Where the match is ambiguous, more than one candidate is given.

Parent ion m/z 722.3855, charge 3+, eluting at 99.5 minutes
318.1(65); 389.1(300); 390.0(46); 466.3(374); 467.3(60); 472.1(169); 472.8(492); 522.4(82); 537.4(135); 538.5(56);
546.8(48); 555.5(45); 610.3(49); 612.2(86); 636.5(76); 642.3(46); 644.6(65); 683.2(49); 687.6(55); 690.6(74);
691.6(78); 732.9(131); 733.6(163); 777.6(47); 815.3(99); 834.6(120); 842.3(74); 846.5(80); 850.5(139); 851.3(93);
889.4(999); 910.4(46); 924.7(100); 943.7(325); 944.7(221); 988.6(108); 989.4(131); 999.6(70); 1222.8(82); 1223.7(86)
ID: [+42.0106]-M[+15.9949]QAPTNPPVDLPPLVAPPPR
Assignment confidence: probable
Lower-ranked matches: none close
PTMs: acetylation on the N-terminus and oxidation on M1
Elemental formula: C98H157N25O28S
Calculated mass: 2164.1351 Da
Error: -0.2 ppm
Bond coverage: 10 of 19
Assigned peaks:
- b2, 318.1
- b3, 389.1
- b3 13C, 390.0
- y4, 466.3
- y4 13C, 467.3
- y5, 537.4
- y5 13C, 538.5
- b10²⁺, 555.5
- b11²⁺, 612.2
- y6, 636.5
- b6-H2O, 683.2
- y14²⁺, 732.9
- b15²⁺, 815.3
- y8, 846.5
- b16²⁺, 850.5
- y17²⁺, 889.4
- y18²⁺, 924.7
- y9, 943.7
- y9 13C, 944.7
- y19²⁺, 988.6
- b11, 1222.8

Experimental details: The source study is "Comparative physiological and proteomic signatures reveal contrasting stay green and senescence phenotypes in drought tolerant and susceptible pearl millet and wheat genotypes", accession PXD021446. Species in the dataset: Triticum aestivum and [Pennisetum] glaucum subsp. monodii. Comparative physiological and proteomic study of drought stress responses in drought-tolerant and susceptible genotypes of pearl millet (843-22B, ICTP8203) and wheat (White Fife, TRI 5630). Roots, leaves and seeds were collected from well-watered control and drought-stressed plants with four biological replicates per condition to define stay-green and senescence proteome signatures. Sample conditions: extract: total protein, SDS-PAGE pre-fractionated, in-gel tryptic digest. Proteins were cut into peptides with trypsin. For these measurements the instrument was LTQ Orbitrap Elite and fragmentation was done by CID. Fragment tolerance: 0.5 m/z.